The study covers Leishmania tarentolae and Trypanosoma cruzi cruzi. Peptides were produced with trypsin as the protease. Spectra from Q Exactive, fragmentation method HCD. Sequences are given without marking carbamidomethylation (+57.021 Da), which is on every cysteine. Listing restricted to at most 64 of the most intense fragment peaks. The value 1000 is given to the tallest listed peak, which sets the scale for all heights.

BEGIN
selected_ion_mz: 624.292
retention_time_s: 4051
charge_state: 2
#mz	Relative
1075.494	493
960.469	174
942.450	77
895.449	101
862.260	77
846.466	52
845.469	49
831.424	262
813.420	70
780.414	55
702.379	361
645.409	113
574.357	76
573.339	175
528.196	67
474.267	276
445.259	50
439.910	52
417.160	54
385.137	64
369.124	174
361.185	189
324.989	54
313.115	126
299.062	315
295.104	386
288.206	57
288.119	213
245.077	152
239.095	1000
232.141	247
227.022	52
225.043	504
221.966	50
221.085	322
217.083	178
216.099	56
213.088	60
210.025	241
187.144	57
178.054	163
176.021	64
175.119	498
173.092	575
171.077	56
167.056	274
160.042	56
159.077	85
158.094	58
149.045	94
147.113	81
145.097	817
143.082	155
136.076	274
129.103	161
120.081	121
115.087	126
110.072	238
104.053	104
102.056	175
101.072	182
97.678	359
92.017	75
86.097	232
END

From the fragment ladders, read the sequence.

Precursor m/z 624.292 at 2+ works out to 1246.569 Da neutral mass.

y ions read from the C-terminal end; the starting point is water plus a proton (19.018):
y1 175.119: +156.101 = R
y2 232.141: +57.022 = G
y3 361.185: +129.044 = E
y4 474.267: +113.082 = L/I
y5 573.339: +99.072 = V
y6 702.379: +129.040 = E
y7 831.424: +129.045 = E
y8 960.469: +129.045 = E
y9 1075.494: +115.025 = D
From the end of the y ladder to the whole peptide (MH+): 172.08 = a gap that could be A + T

b series, read from the N-terminus, starting from a proton (1.007):
b2 173.092: +172.085 = a gap that could be A + T
b3 288.119: +115.027 = D
b4 417.160: +129.041 = E

These singly charged ions give only part of the sequence: {172.085}DEEEVLEGR. L stands for leucine or isoleucine, which have the same mass.

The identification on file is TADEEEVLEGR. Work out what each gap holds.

The gap of 172.085 is TA, calculated 172.085.
Whole peptide: calculated 1246.568 Da, measured 1246.569.

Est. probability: 0.99
Peak annotations:
175.119  y1
232.141  y2
361.185  y3
474.267  y4
573.339  y5
702.379  y6
831.424  y7
960.469  y8
1075.494  y9
173.092  b2
288.119  b3
417.160  b4
158.094  y1-NH3
813.420  y7-H2O
942.450  y8-H2O
528.196  b5-H2O
145.097  a2
86.097  imm(L/I)
102.056  imm(E)